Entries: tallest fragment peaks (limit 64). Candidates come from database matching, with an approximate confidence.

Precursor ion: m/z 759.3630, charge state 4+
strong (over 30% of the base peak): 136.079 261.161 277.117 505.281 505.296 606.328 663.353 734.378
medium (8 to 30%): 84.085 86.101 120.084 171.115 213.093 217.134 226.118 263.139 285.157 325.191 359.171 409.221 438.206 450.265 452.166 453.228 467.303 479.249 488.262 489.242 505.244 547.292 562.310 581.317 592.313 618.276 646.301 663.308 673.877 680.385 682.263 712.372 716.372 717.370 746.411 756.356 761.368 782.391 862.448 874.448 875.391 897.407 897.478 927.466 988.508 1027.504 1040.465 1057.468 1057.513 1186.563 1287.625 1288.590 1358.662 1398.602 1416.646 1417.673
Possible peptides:
* GLNPLNAYSDLAEFLETEC[Carbamidomethyl]YQTPFNK [0.90]
Formula: C136H200N32O45S; Error: +5.4 ppm; Backbone bonds with an ion: 10 of 25; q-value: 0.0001; Taxon: Homo sapiens; Observed mass: 3033.423 Da
What each peak is:
y2 261.161
y4 505.281
y5 606.328
y6 734.378
y8 1057.468
y11 1416.646
b2 171.115
b3 285.157
b7 680.385
b13 1358.662
y4-NH3 488.262
y6-H2O 716.372
y6-NH3 717.370
y8-NH3 1040.465
y11-H2O 1398.602
y12-H2O^2 756.356
b6-NH3 592.313
b7-NH3 663.353
b10-H2O 1027.504
int(LNP) 325.191
int(PFN) 359.171
int(C[Carbamidomethyl]YQ) 452.166
immonium F 120.084
immonium Y 136.079

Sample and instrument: The sample was taken from Homo sapiens. Protease for the digest: trypsin. Measured on TripleTOF 5600.